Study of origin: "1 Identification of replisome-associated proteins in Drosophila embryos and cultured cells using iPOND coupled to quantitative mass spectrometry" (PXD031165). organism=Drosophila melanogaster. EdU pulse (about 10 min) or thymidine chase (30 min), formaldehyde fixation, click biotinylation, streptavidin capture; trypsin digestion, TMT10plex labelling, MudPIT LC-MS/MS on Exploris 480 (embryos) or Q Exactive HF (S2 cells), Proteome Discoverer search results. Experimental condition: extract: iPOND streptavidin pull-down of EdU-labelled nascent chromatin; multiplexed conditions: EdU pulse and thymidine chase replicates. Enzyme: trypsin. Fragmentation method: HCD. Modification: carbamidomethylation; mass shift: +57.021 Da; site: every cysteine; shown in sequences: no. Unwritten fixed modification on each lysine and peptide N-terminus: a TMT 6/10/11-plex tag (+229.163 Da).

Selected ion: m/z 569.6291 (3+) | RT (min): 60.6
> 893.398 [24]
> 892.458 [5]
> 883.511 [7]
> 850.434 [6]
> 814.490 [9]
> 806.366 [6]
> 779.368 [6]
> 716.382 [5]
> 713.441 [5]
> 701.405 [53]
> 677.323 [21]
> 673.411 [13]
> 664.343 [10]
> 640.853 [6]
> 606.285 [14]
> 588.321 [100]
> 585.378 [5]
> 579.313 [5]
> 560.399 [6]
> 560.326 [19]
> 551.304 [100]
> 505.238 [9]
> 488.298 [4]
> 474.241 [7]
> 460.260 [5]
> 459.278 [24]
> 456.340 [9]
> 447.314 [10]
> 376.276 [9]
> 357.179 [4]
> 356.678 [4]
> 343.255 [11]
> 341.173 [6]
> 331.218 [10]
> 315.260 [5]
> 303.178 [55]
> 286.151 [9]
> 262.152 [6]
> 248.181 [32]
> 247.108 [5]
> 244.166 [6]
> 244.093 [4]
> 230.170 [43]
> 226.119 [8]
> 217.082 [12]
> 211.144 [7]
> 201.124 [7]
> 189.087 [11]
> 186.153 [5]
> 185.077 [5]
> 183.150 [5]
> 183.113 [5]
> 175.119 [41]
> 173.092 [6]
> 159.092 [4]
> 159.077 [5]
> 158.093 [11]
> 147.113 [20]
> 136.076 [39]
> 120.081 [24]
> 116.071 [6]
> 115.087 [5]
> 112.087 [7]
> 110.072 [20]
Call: TQELISEATSDQR
Confidence: 99%
Mods: only the fixed ones; Chemical formula: C67[13C]4H120N19[15N]O28; Backbone bonds with an ion: 11 of 12; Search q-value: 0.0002; Source protein: SD07787p (Mipep, Q8T8Q1); Protein positions: 70-82; Protein's organism: Drosophila melanogaster
Interpreted peaks:
ion	m/z
Imm-R-17	112.087
y1-17	158.093
int. AT	173.092
y1	175.119
int. IS-18	183.113
int. TS	189.087
int. IS	201.124
int. SE	217.082
whole tag	230.170
int. DQ	244.093
y2-17	286.151
y2	303.178
b1	331.218
b2	459.278
y4	505.238
a3	560.326
b3	588.321
y5	606.285
a4	673.411
y6	677.323
b4	701.405
y7	806.366
b5	814.490
b6-18	883.511
y8	893.398